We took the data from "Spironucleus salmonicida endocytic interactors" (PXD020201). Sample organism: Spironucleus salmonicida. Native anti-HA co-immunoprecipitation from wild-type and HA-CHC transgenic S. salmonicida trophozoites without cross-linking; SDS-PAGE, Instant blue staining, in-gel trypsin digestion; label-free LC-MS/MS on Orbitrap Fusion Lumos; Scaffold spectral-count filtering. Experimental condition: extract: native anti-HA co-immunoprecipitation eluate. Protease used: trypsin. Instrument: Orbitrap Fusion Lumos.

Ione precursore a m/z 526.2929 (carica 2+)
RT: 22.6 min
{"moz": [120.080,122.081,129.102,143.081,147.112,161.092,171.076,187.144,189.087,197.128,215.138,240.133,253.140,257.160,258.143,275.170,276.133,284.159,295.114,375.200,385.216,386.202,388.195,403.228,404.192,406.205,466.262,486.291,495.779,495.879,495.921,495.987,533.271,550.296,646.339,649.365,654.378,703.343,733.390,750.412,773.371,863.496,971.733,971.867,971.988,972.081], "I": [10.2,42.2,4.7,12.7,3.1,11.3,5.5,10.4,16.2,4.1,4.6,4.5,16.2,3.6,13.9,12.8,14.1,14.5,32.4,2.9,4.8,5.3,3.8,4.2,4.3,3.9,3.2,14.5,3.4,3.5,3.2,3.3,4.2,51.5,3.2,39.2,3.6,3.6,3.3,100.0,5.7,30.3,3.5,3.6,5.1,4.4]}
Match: STITVFQQK
Certainty: 99%
Next best: -
Modified residues: none
Theoretical neutral mass: 1050.5710 Da
Mass error: +0.3 ppm
Protein's organism: Spironucleus salmonicida
Residues the ladder does not order: S1-T2, T4-V5
Annotation: immonium F = 120.080 | y1-18 = 129.102 | y1 = 147.112 | a2 = 161.092 | b2-18 = 171.076 | internal-TI-28 = 187.144 | b2 = 189.087 | internal-TI-18 = 197.128 | internal-TI = 215.138 | y2-18 = 257.160 | y2-17 = 258.143 | y2 = 275.170 | internal-FQ = 276.133 | b3-18 = 284.159 | internal-VFQ = 375.200 | y3-18 = 385.216 | y3-17 = 386.202 | y3 = 403.228 | internal-FQQ = 404.192 | y4-17 = 533.271 | y4 = 550.296 | y6-17 = 733.390 | y6 = 750.412 | y7 = 863.496